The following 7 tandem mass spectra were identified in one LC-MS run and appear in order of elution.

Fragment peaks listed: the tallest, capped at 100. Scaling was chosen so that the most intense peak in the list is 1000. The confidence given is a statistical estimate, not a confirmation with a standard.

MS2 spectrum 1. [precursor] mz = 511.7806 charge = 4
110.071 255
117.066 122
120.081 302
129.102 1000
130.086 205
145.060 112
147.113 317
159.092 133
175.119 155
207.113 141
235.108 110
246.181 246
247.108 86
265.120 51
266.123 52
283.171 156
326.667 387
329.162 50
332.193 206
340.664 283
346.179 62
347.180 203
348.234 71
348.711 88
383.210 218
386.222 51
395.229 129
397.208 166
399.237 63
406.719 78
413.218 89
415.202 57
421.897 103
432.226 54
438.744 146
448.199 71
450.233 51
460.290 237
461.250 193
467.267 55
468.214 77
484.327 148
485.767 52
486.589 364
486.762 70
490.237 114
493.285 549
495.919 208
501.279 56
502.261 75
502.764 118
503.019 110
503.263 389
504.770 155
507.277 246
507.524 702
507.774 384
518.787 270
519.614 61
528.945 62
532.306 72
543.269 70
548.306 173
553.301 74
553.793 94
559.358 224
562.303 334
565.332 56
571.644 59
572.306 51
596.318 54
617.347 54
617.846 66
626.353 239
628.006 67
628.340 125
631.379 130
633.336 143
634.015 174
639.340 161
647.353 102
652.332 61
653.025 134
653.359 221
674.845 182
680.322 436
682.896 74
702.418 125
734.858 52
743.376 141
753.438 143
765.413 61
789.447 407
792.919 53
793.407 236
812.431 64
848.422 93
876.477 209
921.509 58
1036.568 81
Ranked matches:
#1 SGGGRQHLKSPWGHVKGQK (99%)
Calculated monoisotopic mass: 2043.0875 Da; Protein: Large ribosomal subunit protein uL2 (rplB, B2UMT7)
What each peak is: immonium H = 110.071; a2 = 117.066; y1-H2O = 129.102; y1-NH3 = 130.086; b2 = 145.060; y1 = 147.113; immonium W = 159.092; int QH = 266.123; y3 = 332.193; b7++ = 340.664; y6++ = 348.711; b8++ = 397.208; b5 = 415.202; b13+++ = 450.233; y4 = 460.290; b9++ = 461.250; b14+++ = 495.919; y13+++ = 501.279; b10++ = 504.770; prec-H2O++++ = 507.277; prec-NH3++++ = 507.524; prec-NH3++++ iso1 = 507.774; y9++ = 518.787; b15+++ = 528.945; b6 = 543.269; b11++ = 553.301; y10-NH3++ = 553.793; y5 = 559.358; y10++ = 562.303; b16+++ = 571.644; y11-H2O++ = 617.347; y11-NH3++ = 617.846; y11++ = 626.353; b18+++ = 633.336; y17+++ = 634.015; a7 = 652.332; y18+++ = 653.025; y18+++ iso1 = 653.359; b13++ = 674.845; b7 = 680.322; y12++ = 682.896; b14-NH3++ = 734.858; b14++ = 743.376; y7 = 753.438; a8 = 765.413; b15++ = 792.919; b8 = 793.407; b17-H2O++ = 876.477; b9 = 921.509; y9 = 1036.568

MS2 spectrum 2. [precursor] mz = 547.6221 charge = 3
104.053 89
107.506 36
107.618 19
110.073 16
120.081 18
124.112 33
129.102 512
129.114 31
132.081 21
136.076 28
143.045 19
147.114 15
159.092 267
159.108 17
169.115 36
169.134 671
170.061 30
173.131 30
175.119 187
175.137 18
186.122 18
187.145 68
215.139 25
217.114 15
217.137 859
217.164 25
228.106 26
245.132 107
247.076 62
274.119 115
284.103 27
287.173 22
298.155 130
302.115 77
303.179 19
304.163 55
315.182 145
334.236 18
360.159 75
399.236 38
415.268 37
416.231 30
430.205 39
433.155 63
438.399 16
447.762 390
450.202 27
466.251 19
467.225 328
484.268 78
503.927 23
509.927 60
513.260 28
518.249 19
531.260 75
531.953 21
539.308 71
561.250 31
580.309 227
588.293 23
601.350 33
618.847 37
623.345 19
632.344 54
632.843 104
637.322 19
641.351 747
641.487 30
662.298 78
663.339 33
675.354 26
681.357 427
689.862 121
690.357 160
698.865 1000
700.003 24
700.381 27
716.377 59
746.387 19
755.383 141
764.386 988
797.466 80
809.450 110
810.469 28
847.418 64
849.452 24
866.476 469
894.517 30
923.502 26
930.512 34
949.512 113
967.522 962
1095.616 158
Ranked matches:
#1 IMDWKTGKTIYER (99%)
Calculated monoisotopic mass: 1639.8392 Da; Protein: Vitamin B12-dependent ribonucleotide reductase (Amuc_1970, B2UNR7)
What each peak is: immonium M = 104.053; immonium R = 129.114; immonium Y = 136.076; immonium W = 159.092; y1 = 175.119; int GK = 186.122; int TI-CO = 187.145; int TI = 215.139; a2 = 217.137; b2 = 245.132; int MD = 247.076; int DW-CO = 274.119; int KTG = 287.173; int DW = 302.115; y2 = 304.163; int WK = 315.182; b3 = 360.159; int KTGK = 415.268; int WKT = 416.231; int MDW = 433.155; y3-NH3 = 450.202; y3 = 467.225; y8++ = 484.268; y12+++ = 509.927; int DWKT = 531.260; y9-H2O++ = 539.308; int MDWK = 561.250; y4 = 580.309; y10-H2O++ = 632.344; y10-NH3++ = 632.843; y10++ = 641.351; y5 = 681.357; y11-H2O++ = 689.862; y11-NH3++ = 690.357; y11++ = 698.865; y12-H2O++ = 755.383; y12++ = 764.386; y6 = 809.450; y7-NH3 = 849.452; y7 = 866.476; y8-H2O = 949.512; y8 = 967.522; y9 = 1095.616

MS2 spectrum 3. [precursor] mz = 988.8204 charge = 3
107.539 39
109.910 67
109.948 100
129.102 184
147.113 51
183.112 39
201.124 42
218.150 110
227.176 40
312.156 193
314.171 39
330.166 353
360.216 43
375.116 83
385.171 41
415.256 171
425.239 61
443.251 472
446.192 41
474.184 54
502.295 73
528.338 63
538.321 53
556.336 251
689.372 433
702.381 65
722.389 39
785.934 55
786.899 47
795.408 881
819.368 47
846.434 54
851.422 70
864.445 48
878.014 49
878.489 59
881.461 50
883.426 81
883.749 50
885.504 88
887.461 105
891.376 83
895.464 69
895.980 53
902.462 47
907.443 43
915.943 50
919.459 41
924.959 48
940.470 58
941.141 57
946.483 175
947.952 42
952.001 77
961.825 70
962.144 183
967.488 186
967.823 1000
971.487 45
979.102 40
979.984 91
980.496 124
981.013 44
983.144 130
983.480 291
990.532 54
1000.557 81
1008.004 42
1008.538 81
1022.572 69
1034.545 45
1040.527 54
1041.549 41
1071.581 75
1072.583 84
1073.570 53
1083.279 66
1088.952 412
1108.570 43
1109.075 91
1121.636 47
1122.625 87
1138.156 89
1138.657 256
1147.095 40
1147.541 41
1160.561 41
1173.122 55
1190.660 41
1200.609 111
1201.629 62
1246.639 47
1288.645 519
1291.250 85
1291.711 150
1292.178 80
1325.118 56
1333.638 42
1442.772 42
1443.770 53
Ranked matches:
#1 SGDDVM[Oxidation]KAM[Oxidation]QDALKNKEALNAAEANVAK (90%)
Calculated monoisotopic mass: 2963.4328 Da; Protein: Thioredoxin domain (Amuc_0147, B2ULU7)
What each peak is: y1-H2O = 129.102; y1 = 147.113; y2-NH3 = 201.124; y2 = 218.150; b4 = 375.116; a5 = 446.192; b5 = 474.184; y5 = 502.295; y7 = 702.381; y15++ = 785.934; y9 = 887.461; y25+++ = 902.462; prec-CH4SO+++ = 967.488; prec-NH3+++ = 983.144; prec-NH3+++ iso1 = 983.480; y19-H2O++ = 990.532; y11 = 1071.581; y11 iso1 = 1072.583; y21++ = 1108.570; y21++ iso1 = 1109.075; y14 = 1442.772; y14 iso1 = 1443.770

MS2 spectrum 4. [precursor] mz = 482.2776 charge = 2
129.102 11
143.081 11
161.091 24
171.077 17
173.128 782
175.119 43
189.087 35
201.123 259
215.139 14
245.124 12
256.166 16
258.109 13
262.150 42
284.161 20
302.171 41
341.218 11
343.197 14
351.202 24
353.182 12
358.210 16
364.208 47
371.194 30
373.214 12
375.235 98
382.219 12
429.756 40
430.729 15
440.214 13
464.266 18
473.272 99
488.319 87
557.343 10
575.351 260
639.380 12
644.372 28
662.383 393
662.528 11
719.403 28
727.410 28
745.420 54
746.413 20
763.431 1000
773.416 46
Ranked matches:
#1 SLTSSLLSR (99%)
Calculated monoisotopic mass: 962.5397 Da; Protein: Biotin synthase (bioB, B2UNW0)
What each peak is: int TS-CO = 161.091; int TS-H2O = 171.077; a2 = 173.128; y1 = 175.119; int TS = 189.087; b2 = 201.123; int LT = 215.139; y2-NH3 = 245.124; y2 = 262.150; b3-H2O = 284.161; b3 = 302.171; y3-NH3 = 358.210; b4-H2O = 371.194; y7-H2O++ = 373.214; y3 = 375.235; y7++ = 382.219; y8-H2O++ = 429.756; prec-H2O++ = 473.272; y4 = 488.319; y5-H2O = 557.343; y5 = 575.351; y6-H2O = 644.372; y6 = 662.383; y7-H2O = 745.420; y7 = 763.431

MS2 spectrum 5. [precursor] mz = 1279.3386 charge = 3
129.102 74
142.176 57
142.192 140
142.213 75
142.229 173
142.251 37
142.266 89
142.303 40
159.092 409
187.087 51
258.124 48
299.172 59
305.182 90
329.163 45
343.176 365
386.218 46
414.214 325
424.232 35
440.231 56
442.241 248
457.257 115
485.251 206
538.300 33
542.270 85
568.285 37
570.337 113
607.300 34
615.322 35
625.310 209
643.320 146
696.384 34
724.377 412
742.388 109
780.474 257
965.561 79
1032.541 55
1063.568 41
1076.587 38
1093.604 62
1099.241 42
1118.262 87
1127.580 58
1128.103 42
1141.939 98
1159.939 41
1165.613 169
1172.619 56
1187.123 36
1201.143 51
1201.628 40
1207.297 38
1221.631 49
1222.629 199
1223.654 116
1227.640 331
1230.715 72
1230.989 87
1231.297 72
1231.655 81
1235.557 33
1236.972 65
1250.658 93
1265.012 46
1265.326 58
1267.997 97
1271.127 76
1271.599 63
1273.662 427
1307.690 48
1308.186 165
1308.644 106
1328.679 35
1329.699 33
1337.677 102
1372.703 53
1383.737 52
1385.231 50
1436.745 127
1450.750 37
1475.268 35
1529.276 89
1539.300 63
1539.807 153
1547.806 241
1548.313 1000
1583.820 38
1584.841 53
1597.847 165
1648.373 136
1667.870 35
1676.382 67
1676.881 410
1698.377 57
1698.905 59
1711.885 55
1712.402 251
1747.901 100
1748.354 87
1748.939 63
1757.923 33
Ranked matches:
#1 GVWAAGTVPVEIRKNNTMTVQFVDEQGQPIKHSAK (99%)
Calculated monoisotopic mass: 3834.9839 Da; Protein: Uncharacterized protein (Amuc_1569, B2ULK3)
What each peak is: a2 = 129.102; immonium W = 159.092; int WA = 258.124; y3 = 305.182; int WAA = 329.163; b3 = 343.176; a4 = 386.218; b4 = 414.214; y4-H2O = 424.232; y4 = 442.241; a5 = 457.257; b5 = 485.251; y10-H2O++ = 538.300; b6 = 542.270; y5 = 570.337; a7 = 615.322; b7-H2O = 625.310; b7 = 643.320; b8-H2O = 724.377; b8 = 742.388; y7 = 780.474; y9 = 965.561; y10-NH3 = 1076.587; y10 = 1093.604; prec-NH3+++ = 1273.662; b24++ = 1307.690; y23++ = 1328.679; y12 = 1337.677; y24++ = 1385.231; y13 = 1436.745; y27-NH3++ = 1539.300; y27-NH3++ iso1 = 1539.807; y27++ = 1547.806; y14 = 1583.820; y30-NH3++ = 1667.870; y30++ = 1676.382; y15 = 1711.885; b32-NH3++ = 1757.923

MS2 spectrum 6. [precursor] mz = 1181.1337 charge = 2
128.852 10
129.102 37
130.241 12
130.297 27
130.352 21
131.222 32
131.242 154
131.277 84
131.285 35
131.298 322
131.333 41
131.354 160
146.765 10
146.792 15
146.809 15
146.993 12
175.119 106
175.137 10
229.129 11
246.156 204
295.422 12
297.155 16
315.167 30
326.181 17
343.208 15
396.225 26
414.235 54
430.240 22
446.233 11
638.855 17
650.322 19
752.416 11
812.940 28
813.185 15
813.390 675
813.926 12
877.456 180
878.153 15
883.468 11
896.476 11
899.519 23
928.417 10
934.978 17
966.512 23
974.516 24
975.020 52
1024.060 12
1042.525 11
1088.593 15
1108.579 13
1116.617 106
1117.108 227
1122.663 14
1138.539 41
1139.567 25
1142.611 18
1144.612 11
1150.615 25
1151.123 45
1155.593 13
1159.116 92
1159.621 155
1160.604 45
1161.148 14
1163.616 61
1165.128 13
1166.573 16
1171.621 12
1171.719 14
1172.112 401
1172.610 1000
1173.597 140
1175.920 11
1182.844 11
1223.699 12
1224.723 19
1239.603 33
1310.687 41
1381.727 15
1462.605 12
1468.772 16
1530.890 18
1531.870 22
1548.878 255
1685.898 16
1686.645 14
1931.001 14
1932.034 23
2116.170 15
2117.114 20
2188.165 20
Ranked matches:
#1 EGKVPLQTLRTPIDYGFAEAR (99%)
Calculated monoisotopic mass: 2360.2488 Da; Protein: Small ribosomal subunit protein uS3 (rpsC, B2UMT3)
What each peak is: y1 = 175.119; y2-NH3 = 229.129; y2 = 246.156; b3-H2O = 297.155; b3 = 315.167; b4-H2O = 396.225; b4 = 414.235; y4 = 446.233; y6 = 650.322; y7 = 813.390; y8 = 928.417; y17++ = 974.516; y17++ iso1 = 975.020; y18++ = 1024.060; y20++ = 1116.617; b10 = 1122.663; y10 = 1138.539; prec-H2O++ = 1172.112; prec-NH3++ = 1172.610; b11 = 1223.699; y11 = 1239.603; b14-NH3 = 1531.870; b14 = 1548.878; y17-NH3 = 1931.001

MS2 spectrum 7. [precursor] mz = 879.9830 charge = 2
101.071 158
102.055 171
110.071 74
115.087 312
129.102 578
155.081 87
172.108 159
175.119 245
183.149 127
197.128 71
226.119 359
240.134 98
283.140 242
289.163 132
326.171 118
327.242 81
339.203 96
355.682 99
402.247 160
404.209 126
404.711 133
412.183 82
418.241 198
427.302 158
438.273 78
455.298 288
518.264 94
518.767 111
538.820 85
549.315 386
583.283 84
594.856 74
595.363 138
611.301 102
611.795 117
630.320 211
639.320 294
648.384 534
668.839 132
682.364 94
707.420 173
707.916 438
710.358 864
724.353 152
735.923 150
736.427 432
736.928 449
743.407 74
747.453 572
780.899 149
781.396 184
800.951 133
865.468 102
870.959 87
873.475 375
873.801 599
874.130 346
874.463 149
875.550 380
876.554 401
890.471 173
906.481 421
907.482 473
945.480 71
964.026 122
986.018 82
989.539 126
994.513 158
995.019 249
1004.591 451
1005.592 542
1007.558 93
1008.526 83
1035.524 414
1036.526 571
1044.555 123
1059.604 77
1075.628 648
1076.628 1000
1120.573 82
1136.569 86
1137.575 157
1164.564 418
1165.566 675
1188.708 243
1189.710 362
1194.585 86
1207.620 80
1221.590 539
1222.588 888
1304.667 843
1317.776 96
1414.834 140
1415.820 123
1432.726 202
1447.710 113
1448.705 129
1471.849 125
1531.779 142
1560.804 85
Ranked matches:
#1 KVVGAPSMVFLPDGSVR (90%)
Calculated monoisotopic mass: 1757.9498 Da; Protein: Molecular chaperone (Amuc_1789, B2UMQ1)
What each peak is: y1 = 175.119; b3 = 327.242; y4 = 418.241; a5 = 427.302; b5-NH3 = 438.273; b5 = 455.298; y6 = 630.320; y7 = 743.407; y8 = 890.471; y9 = 989.539; y10 = 1120.573; y11 = 1207.620; y12 = 1304.667; y14 = 1432.726; y15 = 1531.779
Likely co-fragmented peptide: RGPQAEAPVEEGPQLAEKVVFINR, 3+, precursor 878.81. Ions: y2 = 289.163; y3 = 402.247; y4 = 549.315; b6 = 639.320; y5 = 648.384; b7 = 710.358; y6 = 747.453; y7 = 875.550; b9 = 906.481; y8 = 1004.591; b10 = 1035.524; y9 = 1075.628; b11 = 1164.564; y10 = 1188.708; b12 = 1221.590

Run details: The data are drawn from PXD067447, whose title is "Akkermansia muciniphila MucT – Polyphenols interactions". This one is from Akkermansia muciniphila ATCC BAA-835. Recorded for this sample: strain: MucT (ATCC BAA-835); material: cells; medium: basal medium; treatment: vehicle control; time: 21 h. The protease used was trypsin. Acquisition details: instrument Orbitrap Exploris 480, fragmentation HCD.